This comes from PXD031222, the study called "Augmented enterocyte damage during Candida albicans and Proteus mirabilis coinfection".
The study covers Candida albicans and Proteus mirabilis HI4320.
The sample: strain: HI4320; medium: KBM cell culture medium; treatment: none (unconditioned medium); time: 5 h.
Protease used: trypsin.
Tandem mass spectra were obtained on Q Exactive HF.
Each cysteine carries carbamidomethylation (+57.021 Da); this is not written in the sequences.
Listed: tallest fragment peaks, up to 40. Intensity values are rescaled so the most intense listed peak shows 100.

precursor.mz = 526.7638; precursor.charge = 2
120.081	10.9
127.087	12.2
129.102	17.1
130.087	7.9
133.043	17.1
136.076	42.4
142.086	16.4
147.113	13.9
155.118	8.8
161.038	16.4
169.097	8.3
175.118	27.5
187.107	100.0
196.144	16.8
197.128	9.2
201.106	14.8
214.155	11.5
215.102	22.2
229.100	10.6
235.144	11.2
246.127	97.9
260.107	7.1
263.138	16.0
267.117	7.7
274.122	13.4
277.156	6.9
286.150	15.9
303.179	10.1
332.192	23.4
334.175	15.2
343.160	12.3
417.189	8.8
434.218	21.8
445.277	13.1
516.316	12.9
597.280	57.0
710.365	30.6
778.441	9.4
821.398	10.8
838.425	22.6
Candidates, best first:
- DVQIYMQR (almost certain, 99%)
PTMs: none; Formula: C45H73N13O14S; Calculated monoisotopic mass: 1051.5121 Da; Intensity explained: 49%; Backbone bonds with an ion: 6 of 7; From protein: Stringent starvation protein A (sspA, B4EXM1); Precursor neutral mass: 1051.513 Da
Ion assignments:
- 175.118: y1+ +R
- 303.179: y2+ +Q
- 434.218: y3+ +M
- 597.280: y4+ +Y
- 710.365: y5+ +I
- 838.425: y6+ +Q
- 215.102: b2+ +DV
- 343.160: b3+ +Q
- 286.150: y2-NH3+
- 417.189: y3-NH3+
- 821.398: y6-NH3+
- 187.107: a2+
- 260.107: int MQ
- 277.156: int IY
- 136.076: imm. Y
Probable co-eluting peptide: CIYVAIGQK/2 at m/z 526.28, with y1+ 147.113, b2+ 274.122, y3+ 332.192, y4+ 445.277, y5+ 516.316, y7+ 778.441